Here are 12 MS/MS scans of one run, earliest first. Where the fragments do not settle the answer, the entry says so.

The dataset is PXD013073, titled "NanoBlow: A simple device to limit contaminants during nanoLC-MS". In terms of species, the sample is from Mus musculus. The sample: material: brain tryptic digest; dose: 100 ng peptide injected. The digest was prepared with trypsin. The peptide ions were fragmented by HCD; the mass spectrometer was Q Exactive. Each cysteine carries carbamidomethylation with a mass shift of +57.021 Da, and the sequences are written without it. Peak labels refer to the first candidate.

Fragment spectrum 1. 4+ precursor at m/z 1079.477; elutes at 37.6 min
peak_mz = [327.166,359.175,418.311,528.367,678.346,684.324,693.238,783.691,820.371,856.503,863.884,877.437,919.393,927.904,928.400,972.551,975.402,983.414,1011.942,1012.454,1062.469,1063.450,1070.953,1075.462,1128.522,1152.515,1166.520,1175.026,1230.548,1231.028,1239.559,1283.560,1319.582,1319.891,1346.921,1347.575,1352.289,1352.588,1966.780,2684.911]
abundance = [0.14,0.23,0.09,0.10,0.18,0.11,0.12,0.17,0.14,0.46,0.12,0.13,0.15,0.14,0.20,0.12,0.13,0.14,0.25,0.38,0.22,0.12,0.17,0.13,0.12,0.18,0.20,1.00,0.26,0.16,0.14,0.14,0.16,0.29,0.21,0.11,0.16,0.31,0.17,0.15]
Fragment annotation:
mz,ion
327.166,int(PQT)
359.175,b3
678.346,y7
783.691,y22³⁺
919.393,b15²⁺
927.904,y17²⁺
928.400,y17²⁺ isotope
983.414,b16²⁺
1011.942,y19²⁺
1062.469,y20²⁺
1166.520,y22-NH3²⁺
1175.026,y22²⁺
1230.548,b21²⁺
1283.560,y12
Proposed peptide: MQVDQEEPHTEEQQQQPQTPAENKAESEEMETSQAGSK selected as M+1 (tentative, 55%)
Neutral mass: 4313.879 Da (M+1 peak)

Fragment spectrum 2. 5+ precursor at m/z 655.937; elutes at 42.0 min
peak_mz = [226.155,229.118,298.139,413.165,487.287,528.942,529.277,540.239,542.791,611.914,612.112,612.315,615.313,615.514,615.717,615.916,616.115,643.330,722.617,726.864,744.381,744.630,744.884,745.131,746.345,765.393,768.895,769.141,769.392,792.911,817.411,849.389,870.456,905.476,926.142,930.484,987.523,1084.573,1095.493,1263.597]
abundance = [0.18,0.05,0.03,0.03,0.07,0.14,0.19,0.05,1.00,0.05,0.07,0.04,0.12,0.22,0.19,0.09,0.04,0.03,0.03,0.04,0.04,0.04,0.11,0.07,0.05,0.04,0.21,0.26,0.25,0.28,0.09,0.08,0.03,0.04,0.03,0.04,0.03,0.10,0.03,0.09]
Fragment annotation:
mz,ion
487.287,y5
528.942,y16³⁺
529.277,y16³⁺ isotope
615.313,y31⁵⁺
615.514,y31⁵⁺ isotope
615.717,y31⁵⁺ 2nd isotope
615.916,y31⁵⁺ 3rd isotope
643.330,y13-H2O²⁺
744.381,y15²⁺
744.884,y15²⁺ isotope
792.911,y16²⁺
870.456,y9
905.476,y18²⁺
Proposed peptide: TTPAEN(+0.98)GVNHTASLAPKPPSQAPHSQPAPGSVK selected as M+1 (tentative, 45%); or TTPAENGVN(+0.98)HTASLAPKPPSQAPHSQPAPGSVK selected as M+1 (speculative, 10%); or TTPAENGVNHTASLAPKPPSQAPHSQPAPGSVK selected as M+2 (speculative, 5%)
Neutral mass: 3274.649 Da (M+1 peak)

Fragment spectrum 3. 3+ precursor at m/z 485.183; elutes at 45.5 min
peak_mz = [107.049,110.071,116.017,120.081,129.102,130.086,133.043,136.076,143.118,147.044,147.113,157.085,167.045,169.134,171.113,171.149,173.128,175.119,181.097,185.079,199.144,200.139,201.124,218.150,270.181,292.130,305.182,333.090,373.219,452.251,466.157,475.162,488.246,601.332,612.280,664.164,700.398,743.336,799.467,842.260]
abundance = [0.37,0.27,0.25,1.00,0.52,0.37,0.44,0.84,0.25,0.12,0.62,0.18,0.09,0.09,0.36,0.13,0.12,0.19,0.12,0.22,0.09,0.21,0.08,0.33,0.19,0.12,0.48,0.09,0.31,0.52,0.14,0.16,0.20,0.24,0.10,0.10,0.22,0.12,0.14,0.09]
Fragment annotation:
mz,ion
120.081,imm F
129.102,y1-H2O
130.086,y1-NH3
133.043,imm C(cam)
136.076,imm Y
147.113,y1
200.139,y2-H2O
201.124,y2-NH3
218.150,y2
292.130,b2
305.182,y3
452.251,y4
612.280,y5
842.260,b7
Proposed peptide: YQVDPDACFSAK + an iron(III) ion in place of three protons (+52.911 Da) (site open) (good, 90%)
Organism: Mus musculus
Neutral mass: 1452.527 Da

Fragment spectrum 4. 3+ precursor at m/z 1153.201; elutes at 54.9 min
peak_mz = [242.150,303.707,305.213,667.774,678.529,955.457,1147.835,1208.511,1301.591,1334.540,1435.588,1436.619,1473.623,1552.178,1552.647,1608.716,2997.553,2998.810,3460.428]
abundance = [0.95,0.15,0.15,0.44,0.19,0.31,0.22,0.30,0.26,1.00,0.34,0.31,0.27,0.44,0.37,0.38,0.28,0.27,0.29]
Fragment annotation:
mz,ion
242.150,b2
667.774,y13²⁺
955.457,b19²⁺
1208.511,y24²⁺
1334.540,y13
1435.588,y14
1552.178,y31²⁺
1608.716,y32²⁺
Proposed peptide: LQLGTSQEGQGQ(+0.98)TGSHGELLTPTAGGPAAGCCCR (speculative, 35%); or LQLGTSQ(+0.98)EGQGQTGSHGELLTPTAGGPAAGCCCR (speculative, 5%); or LQLGTSQEGQ(+0.98)GQTGSHGELLTPTAGGPAAGCCCR (speculative, 5%)
Neutral mass: 3456.581 Da

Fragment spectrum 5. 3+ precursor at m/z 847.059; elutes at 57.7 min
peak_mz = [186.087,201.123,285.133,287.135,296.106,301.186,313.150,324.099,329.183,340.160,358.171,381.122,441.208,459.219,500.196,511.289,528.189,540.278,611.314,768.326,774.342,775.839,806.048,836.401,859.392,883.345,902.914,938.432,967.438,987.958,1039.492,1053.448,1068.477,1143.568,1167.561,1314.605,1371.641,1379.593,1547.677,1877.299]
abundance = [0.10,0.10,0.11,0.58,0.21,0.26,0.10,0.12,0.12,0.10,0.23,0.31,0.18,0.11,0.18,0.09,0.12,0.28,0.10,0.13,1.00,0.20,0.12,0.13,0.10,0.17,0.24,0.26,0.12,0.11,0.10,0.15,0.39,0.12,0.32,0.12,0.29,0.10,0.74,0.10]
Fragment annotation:
mz,ion
301.186,y3
611.314,y7-H2O
902.914,b19-H2O²⁺
Proposed peptide: GPVGEKGDQGDPGEDGRNGSPGSSGPK selected as M+1 (speculative, 20%); or GPVGEKGDQGDPGEDGRN(+0.98)GSPGSSGPK (speculative, 5%)
Neutral mass: 2538.155 Da (M+1 peak)

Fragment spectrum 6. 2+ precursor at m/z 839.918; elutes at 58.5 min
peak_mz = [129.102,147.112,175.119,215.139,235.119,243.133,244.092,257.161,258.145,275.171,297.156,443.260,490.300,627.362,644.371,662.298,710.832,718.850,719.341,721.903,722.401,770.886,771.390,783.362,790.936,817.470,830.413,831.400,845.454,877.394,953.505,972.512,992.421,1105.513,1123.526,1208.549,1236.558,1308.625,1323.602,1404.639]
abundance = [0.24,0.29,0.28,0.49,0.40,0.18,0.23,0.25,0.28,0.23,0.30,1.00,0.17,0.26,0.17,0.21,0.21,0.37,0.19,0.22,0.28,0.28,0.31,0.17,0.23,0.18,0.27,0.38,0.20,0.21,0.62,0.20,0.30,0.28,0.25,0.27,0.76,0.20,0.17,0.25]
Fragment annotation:
mz,ion
129.102,y1-H2O
147.112,y1
215.139,a2
243.133,b2
257.161,y2-H2O
258.145,y2-NH3
275.171,y2
297.156,int(PAQ)
443.260,y4
718.850,y13²⁺
783.362,y14²⁺
831.400,precursor-NH3²⁺
992.421,b9
1105.513,b10
1123.526,y10
1208.549,a11
1236.558,b11
1308.625,y12
1404.639,b13
Proposed peptide: LEQGQAIDDLMPAQK with a sodium ion in place of a proton (+21.982 Da); the site is not settled (good, 90%)
Organism: Mus musculus
Neutral mass: 1677.821 Da

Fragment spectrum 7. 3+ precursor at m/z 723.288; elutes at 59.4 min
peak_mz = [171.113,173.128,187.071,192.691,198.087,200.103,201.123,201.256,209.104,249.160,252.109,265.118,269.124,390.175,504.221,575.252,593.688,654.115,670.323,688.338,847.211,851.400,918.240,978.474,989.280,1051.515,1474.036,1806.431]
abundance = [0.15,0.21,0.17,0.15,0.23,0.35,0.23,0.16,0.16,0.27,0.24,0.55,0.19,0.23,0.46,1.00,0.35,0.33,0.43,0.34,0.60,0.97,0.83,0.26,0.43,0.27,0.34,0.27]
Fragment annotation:
mz,ion
173.128,int(SL-CO)
200.103,int(AQ)
201.123,int(SL)
209.104,int(HA)
252.109,int(NH)
390.175,y3
504.221,y4
575.252,y5
688.338,y6
847.211,b9
851.400,y7
918.240,b10
989.280,b11
1051.515,y9
Proposed peptide: YEGSGDGGAAAQSLYIANHAY and an iron(III) ion in place of three protons (+52.911 Da), position not fixed by the fragments (tentative, 40%)
Neutral mass: 2166.842 Da

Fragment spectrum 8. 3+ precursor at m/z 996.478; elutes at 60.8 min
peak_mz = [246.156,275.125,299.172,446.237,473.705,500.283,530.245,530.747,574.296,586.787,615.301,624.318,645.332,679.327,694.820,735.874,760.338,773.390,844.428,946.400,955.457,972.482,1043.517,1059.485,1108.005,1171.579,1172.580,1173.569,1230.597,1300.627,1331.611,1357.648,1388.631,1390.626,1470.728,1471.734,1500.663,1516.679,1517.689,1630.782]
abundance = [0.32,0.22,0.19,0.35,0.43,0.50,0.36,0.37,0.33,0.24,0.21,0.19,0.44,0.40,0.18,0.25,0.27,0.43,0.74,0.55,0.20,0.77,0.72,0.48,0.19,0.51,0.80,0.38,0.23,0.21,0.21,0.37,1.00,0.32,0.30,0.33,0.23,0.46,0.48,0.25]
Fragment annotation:
mz,ion
246.156,y2
275.125,b2
299.172,int(LGQ)
446.237,y4
473.705,b8²⁺
530.245,b9²⁺
530.747,b9²⁺ isotope
574.296,y5
586.787,b10²⁺
615.301,b11²⁺
645.332,y6
679.327,b12²⁺
694.820,y14²⁺
735.874,b13²⁺
760.338,b6
773.390,y7
844.428,y8
946.400,b8
955.457,y9-NH3
972.482,y9
1043.517,y10
1059.485,b9
1171.579,y12
1172.580,b10
1331.611,y13
1357.648,b12
1388.631,y14
1470.728,b13
1471.734,b13 isotope
1516.679,y15
1517.689,y15 isotope
Proposed peptide: HHQEEVGELLGQIQGCGAAQAQAQAEAR selected as M+1 (tentative, 60%); or HHQEEVGELLGQIQ(+0.98)GCGAAQAQAQAEAR (speculative, 30%)
Organism: Mus musculus
Neutral mass: 2986.412 Da (M+1 peak)

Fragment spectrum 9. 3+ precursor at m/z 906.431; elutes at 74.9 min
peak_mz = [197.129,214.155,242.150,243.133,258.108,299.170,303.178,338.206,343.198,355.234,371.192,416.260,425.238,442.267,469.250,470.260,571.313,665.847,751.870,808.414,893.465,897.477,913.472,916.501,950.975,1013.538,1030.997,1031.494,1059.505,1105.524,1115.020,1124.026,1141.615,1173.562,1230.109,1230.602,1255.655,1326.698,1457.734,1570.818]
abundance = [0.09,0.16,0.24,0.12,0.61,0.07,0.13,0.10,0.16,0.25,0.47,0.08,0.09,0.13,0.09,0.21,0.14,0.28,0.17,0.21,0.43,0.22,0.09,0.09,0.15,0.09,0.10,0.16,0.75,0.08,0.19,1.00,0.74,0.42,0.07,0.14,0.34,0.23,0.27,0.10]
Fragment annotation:
mz,ion
243.133,int(EL)
258.108,b3
343.198,a4
371.192,b4
442.267,a5
470.260,b5
665.847,y11²⁺
751.870,y13²⁺
808.414,y14²⁺
893.465,y16²⁺
913.472,y8
950.975,y17²⁺
1030.997,y18²⁺
1031.494,y18²⁺ isotope
1059.505,y19²⁺
1115.020,y20-H2O²⁺
1124.026,y20²⁺
1173.562,y21²⁺
1230.109,y22²⁺
1230.602,y22²⁺ isotope
Proposed peptide: GAELVEGCDGILGDNFRPTQPLSDR selected as M+1 (fair, 80%)
Neutral mass: 2716.271 Da (M+1 peak)

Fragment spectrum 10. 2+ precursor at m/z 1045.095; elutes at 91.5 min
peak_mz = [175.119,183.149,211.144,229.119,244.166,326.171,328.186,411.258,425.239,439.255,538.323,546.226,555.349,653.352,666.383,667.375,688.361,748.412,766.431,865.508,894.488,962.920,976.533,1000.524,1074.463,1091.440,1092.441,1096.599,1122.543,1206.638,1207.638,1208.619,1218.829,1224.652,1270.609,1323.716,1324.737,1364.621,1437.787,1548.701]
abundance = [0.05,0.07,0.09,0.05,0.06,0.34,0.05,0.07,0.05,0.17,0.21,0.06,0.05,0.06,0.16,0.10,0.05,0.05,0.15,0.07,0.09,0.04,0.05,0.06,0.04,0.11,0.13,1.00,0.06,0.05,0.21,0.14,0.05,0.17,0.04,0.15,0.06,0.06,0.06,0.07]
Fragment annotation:
mz,ion
183.149,int(PL-CO)
211.144,int(PL)
229.119,b2
244.166,y2
326.171,int(PLD)
328.186,b3
425.239,b4
439.255,int(PLDL)
538.323,b5
653.352,b6
666.383,int(PLDLVQ)
688.361,y6
748.412,b7-H2O
766.431,b7
865.508,b8
976.533,b9-NH3
1096.599,y10
1206.638,y11-H2O
1207.638,y11-NH3
1224.652,y11
1323.716,y12
Proposed peptide: LDVPLDLVQPPTITQQSPK (firm, 99%)
Theoretical neutral mass: 2088.1467 Da
Organism: Mus musculus
Neutral mass: 2088.175 Da

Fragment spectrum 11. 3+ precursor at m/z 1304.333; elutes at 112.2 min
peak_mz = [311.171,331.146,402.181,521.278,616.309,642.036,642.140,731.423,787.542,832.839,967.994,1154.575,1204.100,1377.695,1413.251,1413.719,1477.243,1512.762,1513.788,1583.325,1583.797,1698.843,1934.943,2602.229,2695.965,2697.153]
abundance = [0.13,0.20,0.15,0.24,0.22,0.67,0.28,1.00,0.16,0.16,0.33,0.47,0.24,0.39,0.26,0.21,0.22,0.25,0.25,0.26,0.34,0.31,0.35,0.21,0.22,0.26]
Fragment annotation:
mz,ion
402.181,b4
521.278,y4
616.309,b6
731.423,y6
1154.575,y22²⁺
1204.100,y23²⁺
1377.695,y26²⁺
1477.243,y28²⁺
1512.762,y29²⁺
1583.797,y31²⁺
1698.843,y33²⁺
Proposed peptide: ALCGLTEAAAQAAYLVGISDPN(+0.98)SQAGHQGLVDPIQFAR (speculative, 10%); or ALCGLTEAAAQAAYLVGISDPNSQAGHQ(+0.98)GLVDPIQFAR (speculative, 5%); or ALCGLTEAAAQAAYLVGISDPNSQ(+0.98)AGHQGLVDPIQFAR (speculative, 5%)
Neutral mass: 3909.977 Da

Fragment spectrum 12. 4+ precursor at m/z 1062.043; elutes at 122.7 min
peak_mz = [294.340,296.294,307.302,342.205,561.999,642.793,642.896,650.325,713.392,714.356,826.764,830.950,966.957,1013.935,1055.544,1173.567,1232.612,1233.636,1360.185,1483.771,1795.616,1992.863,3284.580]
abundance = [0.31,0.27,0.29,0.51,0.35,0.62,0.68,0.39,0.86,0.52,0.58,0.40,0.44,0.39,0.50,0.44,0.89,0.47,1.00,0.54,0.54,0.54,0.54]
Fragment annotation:
mz,ion
342.205,b3
713.392,y6
1055.544,y9
1232.612,y22²⁺
1360.185,y25²⁺
1483.771,y13
Proposed peptide: DLIADSNPM(+15.99)VVANAVAALSEISESHPNSN(+0.98)LLDLNPQNINK (tentative, 50%); or DLIADSNPM(+15.99)VVANAVAALSEISESHPN(+0.98)SNLLDLNPQNINK (speculative, 5%)
Neutral mass: 4244.143 Da